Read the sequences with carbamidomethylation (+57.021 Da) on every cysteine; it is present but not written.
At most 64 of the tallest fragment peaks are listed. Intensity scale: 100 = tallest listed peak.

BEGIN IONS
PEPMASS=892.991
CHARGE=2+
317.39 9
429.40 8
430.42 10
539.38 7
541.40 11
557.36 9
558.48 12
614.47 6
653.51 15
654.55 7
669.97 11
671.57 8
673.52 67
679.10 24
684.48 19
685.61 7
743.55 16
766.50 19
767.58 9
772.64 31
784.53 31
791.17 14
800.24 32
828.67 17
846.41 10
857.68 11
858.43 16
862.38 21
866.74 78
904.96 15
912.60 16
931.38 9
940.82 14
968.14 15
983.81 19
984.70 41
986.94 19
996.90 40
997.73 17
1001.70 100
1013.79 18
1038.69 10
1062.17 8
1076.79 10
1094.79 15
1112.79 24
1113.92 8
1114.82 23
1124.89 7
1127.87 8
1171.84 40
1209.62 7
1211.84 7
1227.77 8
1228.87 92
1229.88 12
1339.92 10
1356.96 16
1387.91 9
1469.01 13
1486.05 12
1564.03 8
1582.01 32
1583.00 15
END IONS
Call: no reliable match
Measured neutral mass: 1783.967 Da

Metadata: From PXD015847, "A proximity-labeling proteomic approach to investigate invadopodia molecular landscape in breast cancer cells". The sample comes from Homo sapiens. Experimental condition: strain: MDA-MB-231; material: cells; extract: avidin pulldown of biotinylated proteins. The digesting enzyme was trypsin. Acquisition instrument: LTQ Orbitrap Velos. Expect fragment mass errors of up to 0.5 m/z.